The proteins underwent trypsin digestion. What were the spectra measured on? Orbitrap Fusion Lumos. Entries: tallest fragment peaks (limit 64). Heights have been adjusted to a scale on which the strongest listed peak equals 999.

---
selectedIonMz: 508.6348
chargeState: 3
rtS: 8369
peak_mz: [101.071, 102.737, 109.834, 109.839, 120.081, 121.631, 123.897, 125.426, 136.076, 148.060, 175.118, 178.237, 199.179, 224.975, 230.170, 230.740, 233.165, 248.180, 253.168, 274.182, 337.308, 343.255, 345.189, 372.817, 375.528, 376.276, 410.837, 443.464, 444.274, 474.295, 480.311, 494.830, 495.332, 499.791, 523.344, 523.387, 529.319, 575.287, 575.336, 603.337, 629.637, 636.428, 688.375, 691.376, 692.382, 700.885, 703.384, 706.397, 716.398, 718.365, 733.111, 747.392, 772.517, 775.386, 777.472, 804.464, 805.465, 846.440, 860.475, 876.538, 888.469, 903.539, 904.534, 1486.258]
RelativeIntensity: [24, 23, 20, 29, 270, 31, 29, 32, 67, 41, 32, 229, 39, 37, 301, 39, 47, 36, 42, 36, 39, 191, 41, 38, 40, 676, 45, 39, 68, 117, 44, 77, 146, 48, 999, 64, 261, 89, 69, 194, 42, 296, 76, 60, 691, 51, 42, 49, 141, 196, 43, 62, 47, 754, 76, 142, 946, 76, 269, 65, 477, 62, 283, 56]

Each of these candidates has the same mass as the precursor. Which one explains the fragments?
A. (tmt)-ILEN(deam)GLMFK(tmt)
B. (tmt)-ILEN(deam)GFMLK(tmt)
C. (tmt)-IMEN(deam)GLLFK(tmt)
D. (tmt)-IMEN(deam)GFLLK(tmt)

The answer is C.

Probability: 0.99
Matched peaks: 376.276 = y1 | 523.344 = y2 | 636.428 = y3 | 343.255 = b1 | 474.295 = b2 | 603.337 = b3 | 718.365 = b4 | 775.386 = b5 | 888.469 = b6 | 904.534 = y6-NH3 | 747.392 = a5 | 860.475 = a6 | 120.081 = F immonium | 230.170 = tag ion